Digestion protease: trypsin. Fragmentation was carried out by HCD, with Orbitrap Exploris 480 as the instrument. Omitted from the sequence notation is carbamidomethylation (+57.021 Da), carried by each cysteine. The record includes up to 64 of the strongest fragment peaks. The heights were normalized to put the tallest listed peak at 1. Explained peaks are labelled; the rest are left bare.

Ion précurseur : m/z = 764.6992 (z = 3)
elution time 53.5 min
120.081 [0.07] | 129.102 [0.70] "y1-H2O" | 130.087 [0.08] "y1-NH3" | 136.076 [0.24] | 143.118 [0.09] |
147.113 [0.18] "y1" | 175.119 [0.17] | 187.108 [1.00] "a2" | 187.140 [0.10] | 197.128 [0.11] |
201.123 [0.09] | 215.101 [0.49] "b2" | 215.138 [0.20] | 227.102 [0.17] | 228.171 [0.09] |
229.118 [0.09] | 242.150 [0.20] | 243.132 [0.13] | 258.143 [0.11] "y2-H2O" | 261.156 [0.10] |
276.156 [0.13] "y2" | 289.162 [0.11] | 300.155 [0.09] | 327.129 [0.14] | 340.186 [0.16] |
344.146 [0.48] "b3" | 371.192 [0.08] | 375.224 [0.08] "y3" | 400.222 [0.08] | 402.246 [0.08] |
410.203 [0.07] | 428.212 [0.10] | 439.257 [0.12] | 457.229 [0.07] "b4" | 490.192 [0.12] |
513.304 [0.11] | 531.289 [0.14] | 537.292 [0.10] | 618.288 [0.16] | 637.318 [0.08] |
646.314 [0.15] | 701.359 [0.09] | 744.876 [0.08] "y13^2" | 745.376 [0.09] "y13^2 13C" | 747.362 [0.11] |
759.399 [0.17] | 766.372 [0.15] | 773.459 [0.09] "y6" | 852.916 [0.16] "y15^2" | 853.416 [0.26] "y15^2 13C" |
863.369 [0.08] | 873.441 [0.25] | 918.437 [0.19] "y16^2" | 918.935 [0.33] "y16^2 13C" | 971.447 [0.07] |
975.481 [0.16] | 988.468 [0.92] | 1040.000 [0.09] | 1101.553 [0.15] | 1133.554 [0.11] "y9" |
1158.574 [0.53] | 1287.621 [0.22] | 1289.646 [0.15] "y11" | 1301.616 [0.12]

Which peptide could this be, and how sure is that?
DVEIMSEAQGVNMDREIVEK
Chance of being right: 0.99

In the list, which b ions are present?
b2, b3 and b4.

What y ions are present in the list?
y1, y2, y3, y6, y9, y11, y13, y15 and y16.